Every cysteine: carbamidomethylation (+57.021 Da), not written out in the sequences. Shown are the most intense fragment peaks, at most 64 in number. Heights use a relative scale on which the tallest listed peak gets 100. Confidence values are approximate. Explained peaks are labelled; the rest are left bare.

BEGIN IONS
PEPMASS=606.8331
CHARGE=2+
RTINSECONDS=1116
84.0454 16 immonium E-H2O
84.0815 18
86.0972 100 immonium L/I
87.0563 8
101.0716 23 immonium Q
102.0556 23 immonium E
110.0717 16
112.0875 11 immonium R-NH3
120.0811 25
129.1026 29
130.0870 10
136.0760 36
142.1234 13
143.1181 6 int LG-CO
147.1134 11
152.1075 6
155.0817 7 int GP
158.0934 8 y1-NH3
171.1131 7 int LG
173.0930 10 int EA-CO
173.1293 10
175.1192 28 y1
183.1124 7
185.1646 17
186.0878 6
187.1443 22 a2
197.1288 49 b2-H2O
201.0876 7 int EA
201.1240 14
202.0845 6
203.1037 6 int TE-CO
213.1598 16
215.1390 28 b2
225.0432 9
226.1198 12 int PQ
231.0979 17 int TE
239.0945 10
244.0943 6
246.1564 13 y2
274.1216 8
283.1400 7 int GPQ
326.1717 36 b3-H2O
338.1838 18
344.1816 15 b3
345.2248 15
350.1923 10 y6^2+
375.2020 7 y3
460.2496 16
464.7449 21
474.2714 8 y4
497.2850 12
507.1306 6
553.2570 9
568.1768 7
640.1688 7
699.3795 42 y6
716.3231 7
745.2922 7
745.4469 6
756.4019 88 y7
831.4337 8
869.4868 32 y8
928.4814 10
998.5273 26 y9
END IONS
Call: LTELGPQVEAR
Match confidence: high, 99%
Modifications: none; Molecular formula: C52H89N15O18; Residues the ladder does not order: L1-T2, P6-Q7

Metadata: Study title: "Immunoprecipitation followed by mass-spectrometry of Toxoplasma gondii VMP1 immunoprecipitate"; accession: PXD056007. In terms of species, the sample is from Toxoplasma gondii RH. Conditions of this sample: strain: RH TIR1; material: tachyzoites grown in human foreskin fibroblasts; genotype: VMP1 auxin-inducible degron, HA-tagged; treatment: no auxin (IAA); time: 48 h post-infection; extract: anti-HA immunoprecipitate. Proteolysis was carried out with trypsin. Measured on Q Exactive HF (HCD).